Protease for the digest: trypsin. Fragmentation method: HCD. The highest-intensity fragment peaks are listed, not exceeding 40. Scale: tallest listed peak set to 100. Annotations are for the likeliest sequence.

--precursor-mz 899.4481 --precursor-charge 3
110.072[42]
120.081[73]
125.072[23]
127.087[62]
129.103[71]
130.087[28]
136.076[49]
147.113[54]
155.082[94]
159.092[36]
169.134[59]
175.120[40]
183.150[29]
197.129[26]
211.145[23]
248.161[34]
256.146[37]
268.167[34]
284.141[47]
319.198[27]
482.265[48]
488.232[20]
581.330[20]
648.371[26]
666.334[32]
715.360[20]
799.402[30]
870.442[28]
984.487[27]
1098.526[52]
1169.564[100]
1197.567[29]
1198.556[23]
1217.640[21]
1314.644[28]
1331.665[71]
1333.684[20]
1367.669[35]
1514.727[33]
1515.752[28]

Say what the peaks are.
y1 +K = 147.113; y2 +T = 248.161; y3 +A = 319.198; y4 +Y = 482.265; y5 +V = 581.330; y6 +W(+31.99) = 799.402; y7 +A = 870.442; y8 +N = 984.487; y9 +N = 1098.526; y10 +A = 1169.564; b2 +GP = 155.082; b3 +L = 268.167; b12 = 1331.665; b12²⁺ = 666.334; y1-H2O = 129.103; y1-NH3 = 130.087; b12-NH3 = 1314.644; a2 = 127.087; int. PV-CO = 169.134; int. PL-CO = 183.150; int. PV = 197.129; int. PL = 211.145; immonium H = 110.072; immonium Y = 136.076; immonium W = 159.092

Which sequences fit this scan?
1. GPLENLLDHLDNPVANNAW(+31.99)VYATK: 90%

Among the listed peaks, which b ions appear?
b2, b3 and b12.

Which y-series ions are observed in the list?
y1, y2, y3, y4, y5, y6, y7, y8, y9 and y10.